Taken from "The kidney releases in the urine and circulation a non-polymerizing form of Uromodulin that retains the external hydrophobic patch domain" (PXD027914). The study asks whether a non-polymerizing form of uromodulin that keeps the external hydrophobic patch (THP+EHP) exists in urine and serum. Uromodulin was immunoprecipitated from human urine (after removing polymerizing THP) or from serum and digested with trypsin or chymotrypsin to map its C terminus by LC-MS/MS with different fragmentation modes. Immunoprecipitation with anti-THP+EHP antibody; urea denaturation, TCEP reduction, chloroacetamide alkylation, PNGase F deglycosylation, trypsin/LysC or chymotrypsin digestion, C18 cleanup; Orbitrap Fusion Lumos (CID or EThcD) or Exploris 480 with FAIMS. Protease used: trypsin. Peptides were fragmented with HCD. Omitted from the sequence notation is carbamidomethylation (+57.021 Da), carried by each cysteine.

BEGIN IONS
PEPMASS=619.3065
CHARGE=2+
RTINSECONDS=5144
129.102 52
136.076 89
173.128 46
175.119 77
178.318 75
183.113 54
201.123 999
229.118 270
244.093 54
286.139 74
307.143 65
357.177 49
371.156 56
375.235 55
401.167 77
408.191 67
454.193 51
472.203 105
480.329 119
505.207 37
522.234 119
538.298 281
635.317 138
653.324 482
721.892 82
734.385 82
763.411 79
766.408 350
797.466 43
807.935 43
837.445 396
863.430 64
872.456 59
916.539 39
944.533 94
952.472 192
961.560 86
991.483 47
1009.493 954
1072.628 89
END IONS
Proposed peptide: DLGDAIDYTVR - very strong
Modifications: none
Precursor mass error: -0.1 ppm
Intensity explained: 77%
Backbone bonds with an ion: 8 of 10
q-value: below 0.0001
Precursor neutral mass: 1236.598 Da
What each peak is:
ion	m/z
imm Y	136.076
y1	175.119
a2	201.123
b2	229.118
internal GDA	244.093
b3	286.139
internal LGDA	357.177
y3	375.235
b4	401.167
b5-H2O	454.193
b5	472.203
y4	538.298
y5-H2O	635.317
y5	653.324
y6	766.408
y7	837.445
y8	952.472
y9-H2O	991.483
y9	1009.493
Likely also present: RPLLPGYFKPSADTAEVLNTCK/4 at m/z 620.07, with y2 307.143, y3 408.191, b4 480.329, y4 522.234, y6 734.385, b7 797.466, y7 863.430, b8 944.533, b9 1072.628